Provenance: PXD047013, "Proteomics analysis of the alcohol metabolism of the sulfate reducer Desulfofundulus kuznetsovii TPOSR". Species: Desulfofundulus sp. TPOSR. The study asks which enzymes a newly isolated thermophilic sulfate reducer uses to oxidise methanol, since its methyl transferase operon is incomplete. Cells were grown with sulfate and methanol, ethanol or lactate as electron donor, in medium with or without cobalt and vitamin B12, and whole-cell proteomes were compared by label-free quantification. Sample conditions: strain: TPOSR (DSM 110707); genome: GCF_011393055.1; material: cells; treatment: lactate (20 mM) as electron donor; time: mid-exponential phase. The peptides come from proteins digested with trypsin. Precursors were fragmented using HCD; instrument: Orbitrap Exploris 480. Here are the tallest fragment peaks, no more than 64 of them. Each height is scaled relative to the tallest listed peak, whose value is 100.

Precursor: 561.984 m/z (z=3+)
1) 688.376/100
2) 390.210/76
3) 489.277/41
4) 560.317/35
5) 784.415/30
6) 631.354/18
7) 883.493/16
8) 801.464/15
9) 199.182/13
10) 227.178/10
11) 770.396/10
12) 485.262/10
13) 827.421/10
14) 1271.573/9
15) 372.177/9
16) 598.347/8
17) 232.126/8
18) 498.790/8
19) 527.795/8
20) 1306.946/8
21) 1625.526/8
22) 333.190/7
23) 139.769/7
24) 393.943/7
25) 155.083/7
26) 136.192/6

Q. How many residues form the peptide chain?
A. Its length is 17 residues.

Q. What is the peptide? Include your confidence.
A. ILEELADVLGAAVGASR
Conf.: 0.99

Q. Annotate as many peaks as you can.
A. a2 = 199.18; b2 = 227.18; y3 = 333.19; internal-LEE = 372.18; y4 = 390.21; b4 = 485.26; y5 = 489.28; y6 = 560.32; b5 = 598.35; y7 = 631.35; y8 = 688.38; b7 = 784.42; y9 = 801.46